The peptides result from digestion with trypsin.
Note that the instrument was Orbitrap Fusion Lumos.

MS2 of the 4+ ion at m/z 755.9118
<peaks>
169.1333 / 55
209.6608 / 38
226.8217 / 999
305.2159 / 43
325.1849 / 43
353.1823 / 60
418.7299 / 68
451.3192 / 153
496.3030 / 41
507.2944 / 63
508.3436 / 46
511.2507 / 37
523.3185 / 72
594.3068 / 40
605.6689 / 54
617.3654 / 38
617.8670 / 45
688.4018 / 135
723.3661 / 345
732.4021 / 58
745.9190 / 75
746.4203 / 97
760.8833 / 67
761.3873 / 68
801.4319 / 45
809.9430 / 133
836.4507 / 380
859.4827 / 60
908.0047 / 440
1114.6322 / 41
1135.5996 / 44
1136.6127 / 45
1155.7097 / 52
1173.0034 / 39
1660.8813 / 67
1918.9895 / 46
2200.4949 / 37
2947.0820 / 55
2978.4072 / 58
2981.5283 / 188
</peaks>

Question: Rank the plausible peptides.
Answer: {"(tmtpro)-AMSELLGEAPVQDAAEIAAQNK(tmtpro)R": "confident"}

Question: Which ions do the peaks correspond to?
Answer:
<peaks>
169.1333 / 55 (none)
209.6608 / 38 (none)
226.8217 / 999 (none)
305.2159 / 43 (intact tag)
325.1849 / 43 (int(PVQ))
353.1823 / 60 (none)
418.7299 / 68 (none)
451.3192 / 153 (none)
496.3030 / 41 (y6^2+)
507.2944 / 63 (b2)
508.3436 / 46 (none)
511.2507 / 37 (int(PVQDA))
523.3185 / 72 (none)
594.3068 / 40 (none)
605.6689 / 54 (y14^3+)
617.3654 / 38 (y8^2+)
617.8670 / 45 (y8^2+ 13C)
688.4018 / 135 (y10^2+)
723.3661 / 345 (b4)
732.4021 / 58 (none)
745.9190 / 75 (y11^2+)
746.4203 / 97 (y11^2+ 13C)
760.8833 / 67 (none)
761.3873 / 68 (none)
801.4319 / 45 (y12-17^2+)
809.9430 / 133 (y12^2+)
836.4507 / 380 (b5)
859.4827 / 60 (y13^2+)
908.0047 / 440 (y14^2+)
1114.6322 / 41 (none)
1135.5996 / 44 (b8)
1136.6127 / 45 (b8 13C)
1155.7097 / 52 (none)
1173.0034 / 39 (none)
1660.8813 / 67 (none)
1918.9895 / 46 (none)
2200.4949 / 37 (none)
2947.0820 / 55 (none)
2978.4072 / 58 (none)
2981.5283 / 188 (none)
</peaks>

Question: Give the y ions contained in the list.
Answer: y6, y8, y10, y11, y12, y13 and y14.